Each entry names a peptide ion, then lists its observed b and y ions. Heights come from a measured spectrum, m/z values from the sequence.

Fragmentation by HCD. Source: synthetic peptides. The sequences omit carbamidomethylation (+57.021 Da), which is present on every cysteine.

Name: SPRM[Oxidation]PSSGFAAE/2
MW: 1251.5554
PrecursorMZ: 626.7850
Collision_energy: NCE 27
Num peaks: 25
148.060 349 y1
185.092 19 b2
219.098 536 y2
290.135 134 y3
336.660 5 b6++
341.193 26 b3
408.687 45 b8++
437.203 24 y4
482.221 449 b9++
488.229 119 b4
494.225 16 y5
517.740 999 b10++
553.258 575 b11++
581.257 22 y6
583.269 23 y11++
585.281 36 b5
672.313 109 b6
759.345 87 b7
765.341 64 y8
816.367 163 b8
912.377 11 y9
963.435 407 b9
1034.472 571 b10
1068.478 22 y10
1105.510 138 b11

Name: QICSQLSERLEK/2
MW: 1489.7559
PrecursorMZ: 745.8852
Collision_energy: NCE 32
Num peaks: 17
147.113 196 y1
242.150 269 b2
276.155 115 y2
389.239 58 y3
402.181 54 b3
545.341 163 y4
617.271 44 b5
625.314 349 y10++
672.832 242 b11++
674.383 149 y5
681.856 61 y11++
761.415 585 y6
874.499 559 y7
1002.558 258 y8
1089.590 621 y9
1215.615 43 b10
1249.620 999 y10

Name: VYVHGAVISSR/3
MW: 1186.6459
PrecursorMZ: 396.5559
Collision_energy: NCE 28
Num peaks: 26
175.095 9 y3++
175.119 72 y1
231.637 28 y4++
250.137 9 b4++
262.151 61 y2
263.139 56 b2
278.648 10 b5++
281.171 4 y5++
314.166 11 b6++
349.183 585 y3
363.700 2 b7++
413.730 999 y8++
462.267 335 y4
463.264 224 y9++
463.758 73 b9++
499.266 22 b4
544.796 265 y10++
556.288 28 b5
561.336 108 y5
627.325 210 b6
632.373 73 y6
689.394 458 y7
726.393 121 b7
826.453 93 y8
839.477 4 b8
925.521 2 y9

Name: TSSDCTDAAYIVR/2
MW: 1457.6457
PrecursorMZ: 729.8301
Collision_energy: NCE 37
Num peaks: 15
175.119 460 y1
189.087 320 b2
274.187 190 y2
276.119 26 b3
387.271 224 y3
391.146 84 b4
550.335 327 y4
621.372 490 y5
692.409 999 y6
807.436 818 y7
908.484 776 y8
1068.514 504 y9
1183.541 284 y10
1270.573 306 y11
1357.605 40 y12

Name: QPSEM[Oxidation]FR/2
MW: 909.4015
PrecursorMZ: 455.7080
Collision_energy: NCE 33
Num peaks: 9
175.119 337 y1
226.119 10 b2
322.187 521 y2
343.152 57 y5++
391.679 178 y6++
469.223 559 y3
598.265 217 y4
685.297 999 y5
782.350 48 y6

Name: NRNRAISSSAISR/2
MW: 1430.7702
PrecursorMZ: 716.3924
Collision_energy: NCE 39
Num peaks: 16
175.119 999 y1
262.151 133 y2
271.151 269 b2
375.235 97 y3
385.194 205 b3
493.760 88 b9++
529.279 171 b10++
533.304 98 y5
581.320 270 y11++
585.821 171 b11++
620.336 112 y6
629.337 241 b12++
659.371 287 y12++
820.452 211 y8
891.489 562 y9
1057.550 96 b10

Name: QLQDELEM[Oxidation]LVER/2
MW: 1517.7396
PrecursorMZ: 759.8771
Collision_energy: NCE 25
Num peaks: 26
175.119 256 y1
242.150 477 b2
304.162 693 y2
370.208 225 b3
403.230 430 y3
453.242 20 y7++
485.235 67 b4
516.314 294 y4
517.763 9 y8++
575.276 10 y9++
614.278 107 b5
639.306 364 y10++
663.349 513 y5
695.848 121 y11++
727.362 77 b6
792.392 999 y6
856.405 50 b7
905.476 772 y7
1003.440 37 b8
1034.519 332 y8
1116.524 46 b9
1149.546 698 y9
1215.593 63 b10
1277.604 623 y10
1344.635 29 b11
1390.688 34 y11

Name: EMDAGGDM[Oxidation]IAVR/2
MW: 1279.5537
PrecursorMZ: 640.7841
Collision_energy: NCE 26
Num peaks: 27
175.119 223 y1
261.090 139 b2
274.187 142 y2
345.224 272 y3
360.689 7 y6++
376.117 128 b3
389.200 10 y7++
417.711 109 y8++
447.154 56 b4
453.229 152 y9++
458.309 84 y4
504.176 26 b5
510.743 120 y10++
561.197 7 b6
576.263 55 y11++
605.344 97 y5
676.224 6 b7
720.371 124 y6
777.392 370 y7
823.260 13 b8
834.414 999 y8
905.451 274 y9
936.344 11 b9
1007.381 9 b10
1020.478 503 y10
1106.449 17 b11
1151.518 3 y11